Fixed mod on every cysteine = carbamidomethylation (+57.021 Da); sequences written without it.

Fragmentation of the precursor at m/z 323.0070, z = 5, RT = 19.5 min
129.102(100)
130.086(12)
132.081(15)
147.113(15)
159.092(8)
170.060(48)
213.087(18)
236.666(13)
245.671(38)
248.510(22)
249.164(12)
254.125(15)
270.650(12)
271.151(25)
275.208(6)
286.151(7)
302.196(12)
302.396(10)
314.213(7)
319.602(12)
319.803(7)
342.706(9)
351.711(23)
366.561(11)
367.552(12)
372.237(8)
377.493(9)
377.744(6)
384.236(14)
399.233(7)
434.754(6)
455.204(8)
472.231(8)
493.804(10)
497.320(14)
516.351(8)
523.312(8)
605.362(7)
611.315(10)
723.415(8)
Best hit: NRIIKNEVKKLQK (99%)
Theoretical neutral mass: 1609.9992 Da
Matched intensity: 48%
From protein: Large ribosomal subunit protein eL14 (RPL14, P50914)
Position in protein: 120-132
Organism: Homo sapiens
Order taken from the database: N1-R2, N6-E7, V8-K9, K10-Q12
What each peak is: y(1)-H2O 129.102 | y(1)-NH3 130.086 | y(1) 147.113 | y(6) 3+ 248.510 | b(4) 2+ 249.164 | b(2)-NH3 254.125 | b(2) 271.151 | y(5)-NH3 2+ 314.213 | precursor-NH3 5+ 319.602 | precursor-NH3 5+ M+1 319.803 | y(9) 3+ 372.237 | b(3) 384.236 | b(7) 2+ 434.754 | y(8) 2+ 493.804 | b(4) 497.320 | y(4) 516.351

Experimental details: The sample originates from Homo sapiens. Experimental condition: strain: K562; material: cytoplasmic fraction; extract: total protein; method: nanoLC-MS/MS Q Exactive Plus, data-dependent; fraction: unfractionated. Proteins were cut into peptides with trypsin. Fragmented using HCD.